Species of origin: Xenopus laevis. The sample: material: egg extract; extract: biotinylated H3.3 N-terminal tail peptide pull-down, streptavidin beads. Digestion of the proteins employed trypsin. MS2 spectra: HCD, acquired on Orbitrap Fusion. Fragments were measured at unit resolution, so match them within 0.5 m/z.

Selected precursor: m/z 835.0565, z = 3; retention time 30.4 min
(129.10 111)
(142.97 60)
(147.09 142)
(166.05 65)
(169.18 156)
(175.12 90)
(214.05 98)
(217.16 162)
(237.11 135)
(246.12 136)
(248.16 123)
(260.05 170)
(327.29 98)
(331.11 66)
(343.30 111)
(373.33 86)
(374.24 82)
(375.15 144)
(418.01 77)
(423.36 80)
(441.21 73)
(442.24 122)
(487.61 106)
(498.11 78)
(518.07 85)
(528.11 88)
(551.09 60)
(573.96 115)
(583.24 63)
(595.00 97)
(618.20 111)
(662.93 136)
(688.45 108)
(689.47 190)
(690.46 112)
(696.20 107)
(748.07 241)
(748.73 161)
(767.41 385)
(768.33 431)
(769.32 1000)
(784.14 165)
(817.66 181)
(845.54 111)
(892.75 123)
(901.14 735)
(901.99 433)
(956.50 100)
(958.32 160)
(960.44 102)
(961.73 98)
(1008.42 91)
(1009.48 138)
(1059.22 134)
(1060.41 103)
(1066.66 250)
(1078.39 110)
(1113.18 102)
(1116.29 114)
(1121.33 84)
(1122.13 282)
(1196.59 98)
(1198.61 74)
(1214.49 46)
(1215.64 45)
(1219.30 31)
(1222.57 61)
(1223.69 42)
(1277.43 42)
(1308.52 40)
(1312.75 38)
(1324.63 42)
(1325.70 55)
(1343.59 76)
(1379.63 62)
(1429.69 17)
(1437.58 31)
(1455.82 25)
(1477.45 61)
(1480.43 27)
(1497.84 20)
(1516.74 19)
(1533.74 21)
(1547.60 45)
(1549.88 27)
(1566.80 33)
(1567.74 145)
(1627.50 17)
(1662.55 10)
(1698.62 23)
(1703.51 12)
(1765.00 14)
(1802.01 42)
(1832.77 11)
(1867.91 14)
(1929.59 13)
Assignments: [(175.12, "y1 +R"), (246.12, "y2 +A"), (375.15, "y3 +E"), (618.20, "y5 +KD"), (845.54, "y7 +NL"), (423.36, "y7²⁺"), (960.44, "y8 +D"), (1222.57, "y10 +YV"), (1566.80, "y13 +SQE"), (784.14, "y13²⁺"), (901.14, "y15²⁺ +PH"), (958.32, "y16²⁺ +D"), (373.33, "b3 +IMQ"), (217.16, "a2"), (1223.69, "y10 iso1")]
Suggested sequence: IMQNTDPHSQEYVDNLKDEAR
Confidence: secure
Other contenders: none
Molecular formula: C104H163N31O39S
Share of listed intensity explained: 20%
Order not fixed by the main ion series: I1-Q3, N4-T5, P7-H8, S9-E11, Y12-V13, N15-L16, K17-D18